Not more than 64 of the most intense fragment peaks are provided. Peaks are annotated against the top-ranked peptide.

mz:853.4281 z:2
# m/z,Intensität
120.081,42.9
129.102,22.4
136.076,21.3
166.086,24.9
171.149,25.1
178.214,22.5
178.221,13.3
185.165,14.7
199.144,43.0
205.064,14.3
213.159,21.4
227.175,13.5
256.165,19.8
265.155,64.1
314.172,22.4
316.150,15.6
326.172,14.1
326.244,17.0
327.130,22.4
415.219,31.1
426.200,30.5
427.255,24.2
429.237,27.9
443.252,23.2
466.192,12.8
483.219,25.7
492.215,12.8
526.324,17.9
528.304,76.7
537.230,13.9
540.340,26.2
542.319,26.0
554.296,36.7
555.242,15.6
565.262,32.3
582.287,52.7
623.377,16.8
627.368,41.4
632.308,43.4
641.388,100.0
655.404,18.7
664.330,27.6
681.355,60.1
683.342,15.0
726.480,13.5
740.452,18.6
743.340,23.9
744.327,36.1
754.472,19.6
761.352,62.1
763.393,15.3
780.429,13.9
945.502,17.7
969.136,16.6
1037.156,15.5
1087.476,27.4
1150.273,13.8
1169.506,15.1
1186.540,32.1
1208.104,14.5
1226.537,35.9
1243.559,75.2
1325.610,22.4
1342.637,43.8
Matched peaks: 166.086 [y_1], 265.155 [y_2], 945.502 [y_9], 205.064 [b_2], 632.308 [b_6], 761.352 [b_7], 1087.476 [b_10], 1186.540 [b_11], 1243.559 [b_12], 1342.637 [b_13], 743.340 [b_7-18], 744.327 [b_7-17], 1169.506 [b_11-17], 1226.537 [b_12-17], 1325.610 [b_13-17], 256.165 [int(VGV)], 327.130 [int(PDN)], 426.200 [int(PDNV)], 483.219 [int(PDNVG)], 582.287 [int(PDNVGV)], 120.081 [immonium F]
Best hit: GM[+15.9949]SLNLEPDNVGVVVF [secure]
Chemical formula: C75H120N18O25S | Theoretical neutral mass: 1704.8393 Da | Error: +1.4 ppm | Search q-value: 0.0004 | Organism: Homo sapiens | Measured neutral mass: 1704.842 Da

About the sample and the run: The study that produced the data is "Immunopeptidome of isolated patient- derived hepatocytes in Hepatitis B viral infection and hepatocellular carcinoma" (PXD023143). The biological source of the sample is Homo sapiens. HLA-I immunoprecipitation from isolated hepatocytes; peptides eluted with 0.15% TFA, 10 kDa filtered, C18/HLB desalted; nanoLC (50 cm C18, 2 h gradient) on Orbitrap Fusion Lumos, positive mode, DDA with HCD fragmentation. Recorded for this sample: extract: HLA-I bound peptides (immunoprecipitation). The workflow contained no protease digestion step. Acquired on Orbitrap Fusion Lumos with HCD.